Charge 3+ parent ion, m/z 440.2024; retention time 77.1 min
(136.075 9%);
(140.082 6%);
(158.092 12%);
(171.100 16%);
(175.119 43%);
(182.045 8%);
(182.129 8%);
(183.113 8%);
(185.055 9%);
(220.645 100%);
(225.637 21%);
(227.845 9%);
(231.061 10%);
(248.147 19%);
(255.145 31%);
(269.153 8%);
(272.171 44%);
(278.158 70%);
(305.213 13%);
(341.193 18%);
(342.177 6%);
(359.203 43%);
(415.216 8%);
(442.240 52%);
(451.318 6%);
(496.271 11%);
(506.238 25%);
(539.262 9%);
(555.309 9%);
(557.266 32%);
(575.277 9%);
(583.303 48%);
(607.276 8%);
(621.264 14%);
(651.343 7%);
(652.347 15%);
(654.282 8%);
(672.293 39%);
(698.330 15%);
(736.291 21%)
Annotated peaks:
ion	m/z
y1	175.119
y2	272.171
y3	359.203
y4	506.238
y5	621.264
y6	736.291
b2	583.303
b3	698.330
y1-17	158.092
y2-17	255.145
y3-18	341.193
y3-17	342.177
y3-18^2	171.100
y4-64	442.240
y5-64	557.266
y6-64	672.293
a2	555.309
internal DD	231.061
imm. Y	136.075
intact tag	305.213
First choice: [+304.2071]-DYDDM[+15.9949]SPR (0.99)
Formula: C48[13C]7H84N12[15N]2O21S | Share of listed intensity explained: 59% | Organism: Homo sapiens

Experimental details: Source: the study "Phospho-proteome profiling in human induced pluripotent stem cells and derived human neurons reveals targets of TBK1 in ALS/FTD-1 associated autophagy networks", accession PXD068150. The biological source of the sample is Homo sapiens. Sample details: method: TMTpro 18-plex, Orbitrap HCD MS2. Proteolytic enzyme: trypsin. Fragmented using HCD.